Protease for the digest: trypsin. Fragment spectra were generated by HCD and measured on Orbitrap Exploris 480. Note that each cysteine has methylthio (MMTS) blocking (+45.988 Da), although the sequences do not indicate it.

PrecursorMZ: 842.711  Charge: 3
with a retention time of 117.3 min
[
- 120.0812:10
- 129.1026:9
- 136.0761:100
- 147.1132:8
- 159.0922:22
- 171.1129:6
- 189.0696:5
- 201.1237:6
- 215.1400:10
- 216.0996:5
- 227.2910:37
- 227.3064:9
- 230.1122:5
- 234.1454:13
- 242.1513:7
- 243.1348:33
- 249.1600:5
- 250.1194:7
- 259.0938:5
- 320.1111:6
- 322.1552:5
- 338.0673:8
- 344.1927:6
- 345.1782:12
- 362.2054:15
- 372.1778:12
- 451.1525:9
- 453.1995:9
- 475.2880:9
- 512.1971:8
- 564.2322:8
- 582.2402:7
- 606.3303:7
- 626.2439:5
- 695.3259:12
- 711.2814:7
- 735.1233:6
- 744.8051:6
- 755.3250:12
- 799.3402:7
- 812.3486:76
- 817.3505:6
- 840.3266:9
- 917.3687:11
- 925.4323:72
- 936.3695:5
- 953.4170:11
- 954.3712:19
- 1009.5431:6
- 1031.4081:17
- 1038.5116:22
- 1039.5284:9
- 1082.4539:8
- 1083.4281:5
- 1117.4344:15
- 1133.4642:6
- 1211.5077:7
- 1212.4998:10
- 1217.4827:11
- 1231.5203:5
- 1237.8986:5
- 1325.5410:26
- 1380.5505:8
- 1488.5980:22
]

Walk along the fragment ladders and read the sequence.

The neutral mass is 2525.111 Da for the 3+ precursor at m/z 842.711.

With water plus a proton (19.018) as the starting point, the y ladder from the C-terminus reads:
y1 147.1132: +128.0954 = K
y2 234.1454: +87.0322 = S
y3 362.2054: +128.0600 = Q
y4 475.2880: +113.0826 = L/I
y5 606.3303: +131.0423 = M
y6 755.3250: +148.9947 = C(+45.99)
y7 812.3486: +57.0236 = G
y8 925.4323: +113.0837 = L/I
y9 1038.5116: +113.0793 = L/I
Step from the final y ion to the whole peptide (MH+): 1487.61 = a gap that this step does not resolve

Series: b; read from: N-terminus; start: a proton (1.007):
b2 243.1348: +242.1275 = a gap consistent with E + L/I, or K + N
b3 372.1778: +129.0430 = E
b 695.3259: +323.1481 = a gap consistent with H + W
b 953.4170: +258.0911 = perhaps E + E
b 1082.4539: +129.0369 = E
b 1211.5077: +129.0538 = E
b 1325.5410: +114.0333 = N
b 1488.5980: +163.0570 = Y

Reading, N- to C-terminus: (242.1275 Da)E(323.1481 Da)(258.0911 Da)EENYLLGCMLQSK (unresolved stretches are given as masses). L is written for L/I.

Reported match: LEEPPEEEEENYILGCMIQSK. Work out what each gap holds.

- LE: calculated 242.127, observed 242.1275
- PPE: calculated 323.148, observed 323.1481
- EE: calculated 258.085, observed 258.0911
The peptide's calculated mass is 2525.101 Da.

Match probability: 99%
Peaks accounted for:
* 147.1132 = y1
* 234.1454 = y2
* 362.2054 = y3
* 475.2880 = y4
* 606.3303 = y5
* 755.3250 = y6
* 812.3486 = y7
* 925.4323 = y8
* 1038.5116 = y9
* 243.1348 = b2
* 372.1778 = b3
* 695.3259 = b6
* 953.4170 = b8
* 1082.4539 = b9
* 1211.5077 = b10
* 1325.5410 = b11
* 1488.5980 = b12
* 129.1026 = y1-H2O
* 344.1927 = y3-H2O
* 345.1782 = y3-NH3
* 215.1400 = a2
* 171.1129 = internal LG
* 216.0996 = internal QS
* 242.1513 = internal IQ
* 259.0938 = internal EE
* 320.1111 = internal LGC
* 338.0673 = internal GCM
* 451.1525 = internal LGCM
* 453.1995 = internal EEPP
* 582.2402 = internal PPEEE
* 711.2814 = internal PPEEEE
* 136.0761 = imm. Y